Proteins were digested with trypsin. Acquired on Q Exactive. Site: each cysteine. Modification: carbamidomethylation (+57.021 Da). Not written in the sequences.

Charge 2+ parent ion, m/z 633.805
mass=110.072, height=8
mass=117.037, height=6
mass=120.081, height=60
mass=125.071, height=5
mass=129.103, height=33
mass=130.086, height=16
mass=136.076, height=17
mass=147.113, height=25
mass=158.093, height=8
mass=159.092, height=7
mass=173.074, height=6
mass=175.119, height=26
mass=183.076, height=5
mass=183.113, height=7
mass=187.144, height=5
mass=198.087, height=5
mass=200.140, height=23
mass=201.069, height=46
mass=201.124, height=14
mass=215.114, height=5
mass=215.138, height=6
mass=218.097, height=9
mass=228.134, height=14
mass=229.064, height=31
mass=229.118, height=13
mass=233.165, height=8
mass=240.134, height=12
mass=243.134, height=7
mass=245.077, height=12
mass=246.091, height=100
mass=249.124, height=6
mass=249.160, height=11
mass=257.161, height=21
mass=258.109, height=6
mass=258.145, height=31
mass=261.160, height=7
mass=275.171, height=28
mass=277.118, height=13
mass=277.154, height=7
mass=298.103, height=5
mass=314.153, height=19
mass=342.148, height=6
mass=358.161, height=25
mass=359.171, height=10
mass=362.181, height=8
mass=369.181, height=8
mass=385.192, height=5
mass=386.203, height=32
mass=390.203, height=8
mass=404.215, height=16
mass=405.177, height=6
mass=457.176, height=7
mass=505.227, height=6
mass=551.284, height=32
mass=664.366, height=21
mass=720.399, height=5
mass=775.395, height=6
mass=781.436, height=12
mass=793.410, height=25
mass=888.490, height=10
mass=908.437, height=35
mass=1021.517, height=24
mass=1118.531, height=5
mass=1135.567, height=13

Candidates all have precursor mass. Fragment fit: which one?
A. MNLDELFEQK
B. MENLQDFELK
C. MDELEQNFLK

A
Count the b and y ions that match: 11 for A, 3 for B and 2 for C.

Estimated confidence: firm, 99%
Explained peaks:
- 246.091: b2
- 120.081: immonium F
- 908.437: y7
- 129.103: y1-H2O
- 386.203: y3-H2O
- 551.284: y4
- 258.145: y2-NH3
- 229.064: b2-NH3
- 275.171: y2
- 793.410: y6
- 358.161: internal LDE
- 147.113: y1
- 1021.517: y8
- 200.140: internal NL-CO
- 664.366: y5
- 257.161: y2-H2O
- 130.086: y1-NH3
- 404.215: y3
- 201.124: internal LD-CO
- 228.134: internal NL
- 1135.567: y9
- 277.118: internal FE
- 229.118: internal LD
- 245.077: internal DE
- 359.171: b3
- 218.097: a2
- 233.165: internal LF-CO
- 390.203: internal ELF
- 457.176: b4-NH3
- 243.134: internal EL
- 261.160: internal LF
- 342.148: b3-NH3
- 258.109: internal EQ
- 775.395: y6-H2O
- 215.138: internal EL-CO
- 249.124: internal FE-CO
- 405.177: internal FEQ
- 505.227: internal DELF
- 1118.531: y9-NH3